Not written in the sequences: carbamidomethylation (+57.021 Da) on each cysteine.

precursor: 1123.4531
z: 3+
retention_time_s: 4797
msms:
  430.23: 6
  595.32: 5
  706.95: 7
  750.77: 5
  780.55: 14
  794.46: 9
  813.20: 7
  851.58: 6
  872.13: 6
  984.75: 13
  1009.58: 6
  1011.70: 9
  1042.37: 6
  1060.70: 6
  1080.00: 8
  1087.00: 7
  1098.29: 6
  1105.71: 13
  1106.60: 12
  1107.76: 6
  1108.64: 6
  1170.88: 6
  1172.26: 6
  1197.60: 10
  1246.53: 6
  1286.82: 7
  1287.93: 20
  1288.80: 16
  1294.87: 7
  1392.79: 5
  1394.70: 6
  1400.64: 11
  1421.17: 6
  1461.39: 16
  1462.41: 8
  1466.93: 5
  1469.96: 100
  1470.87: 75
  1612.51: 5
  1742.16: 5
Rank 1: DSQVPGPIGCNCDPQGSVSSQ(deam)CDAAGQCQCK
Certainty: 55%
Other candidates: DSQVPGPIGCNCDPQ(deam)GSVSSQCDAAGQCQCK [15%]
Same sequence; the site is what is uncertain.
Precursor neutral mass: 3367.337 Da
Peak labels under the best match: y4+ 595.32, y6+ 780.55, y10+ 1197.60, y18++ 984.75, y23++ 1287.93, y27++ 1469.96, b4+ 430.23, b8+ 794.46, b10+ 1011.70, b13+ 1400.64, y27-H2O++ 1461.39, b11-NH3+ 1108.64

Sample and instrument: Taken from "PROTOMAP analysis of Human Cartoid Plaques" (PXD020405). The origin of the sample is Homo sapiens. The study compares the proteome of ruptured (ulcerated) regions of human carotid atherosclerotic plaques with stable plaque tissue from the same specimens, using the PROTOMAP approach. Recorded for this sample: material: carotid atherosclerotic plaque tissue; clinical group: carotid atherosclerosis; method: SDS-PAGE in-gel tryptic digest, label-free LC-MS/MS; fraction: gel band 2. Enzyme: trypsin. Fragmentation mode: CID. Low-resolution MS/MS; allow 0.5 m/z on fragment masses.